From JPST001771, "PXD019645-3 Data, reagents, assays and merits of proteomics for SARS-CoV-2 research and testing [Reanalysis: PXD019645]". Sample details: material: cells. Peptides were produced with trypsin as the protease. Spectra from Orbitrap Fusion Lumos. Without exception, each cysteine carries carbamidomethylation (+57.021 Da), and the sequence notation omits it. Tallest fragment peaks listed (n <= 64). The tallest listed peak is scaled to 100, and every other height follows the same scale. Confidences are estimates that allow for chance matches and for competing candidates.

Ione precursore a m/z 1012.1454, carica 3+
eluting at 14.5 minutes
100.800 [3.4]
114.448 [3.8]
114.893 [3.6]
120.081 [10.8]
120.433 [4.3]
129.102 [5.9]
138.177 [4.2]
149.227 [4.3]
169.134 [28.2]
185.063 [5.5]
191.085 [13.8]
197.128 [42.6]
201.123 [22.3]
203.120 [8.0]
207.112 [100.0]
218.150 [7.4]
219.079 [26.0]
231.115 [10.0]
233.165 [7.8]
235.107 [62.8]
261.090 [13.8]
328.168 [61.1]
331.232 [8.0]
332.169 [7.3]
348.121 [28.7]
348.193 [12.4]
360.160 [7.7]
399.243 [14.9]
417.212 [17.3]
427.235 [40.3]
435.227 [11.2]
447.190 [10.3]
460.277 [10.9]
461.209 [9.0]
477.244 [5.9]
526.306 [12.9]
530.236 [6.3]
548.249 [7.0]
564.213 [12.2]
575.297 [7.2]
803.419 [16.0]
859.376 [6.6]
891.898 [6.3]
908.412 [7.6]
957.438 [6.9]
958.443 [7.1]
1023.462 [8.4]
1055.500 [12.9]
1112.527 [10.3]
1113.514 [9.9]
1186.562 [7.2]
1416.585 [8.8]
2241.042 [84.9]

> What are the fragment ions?
y2 +AK at 218.15; y3 +L at 331.23; y4 +E at 460.28; y5 +D at 575.30; y7 +VE at 803.42; y9 +HD at 1055.50; y10 +M at 1186.56; y12 +DD at 1416.59; y17²⁺ at 957.44; y20 +PVM at 2241.04; b2 +SF at 235.11; b3 +I at 348.19; b4 +S at 435.23; y1-H2O at 129.10; y2-NH3 at 201.12; y20-NH3²⁺ at 1112.53; b4-H2O at 417.21; b5-H2O at 548.25; a2 at 207.11; VP-CO internal at 169.13; SM-CO internal at 191.09; VP internal at 197.13; VM-CO internal at 203.12; SM internal at 219.08; VM internal at 231.12; ME internal at 261.09; PVM internal at 328.17; SME internal at 348.12; MEV internal at 360.16; VPVM internal at 427.24; SMEV internal at 447.19; ISME internal at 461.21; PVMVV internal at 526.31; Imm-F at 120.08

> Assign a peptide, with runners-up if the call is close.
SFISMEVPVMVVNGKDDMHDVEDELAK (confident)

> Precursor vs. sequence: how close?
Taking 1012.1451 as the calculated m/z, the error equals +0.3 ppm.

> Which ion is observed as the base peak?
Peak m/z 207.112 -> a2: the first 2 residues (SF), charge 1+, minus CO.

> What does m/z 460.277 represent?
m/z 460.277 is labelled y4, which refers to the last 4 residues (ELAK), charge 1+.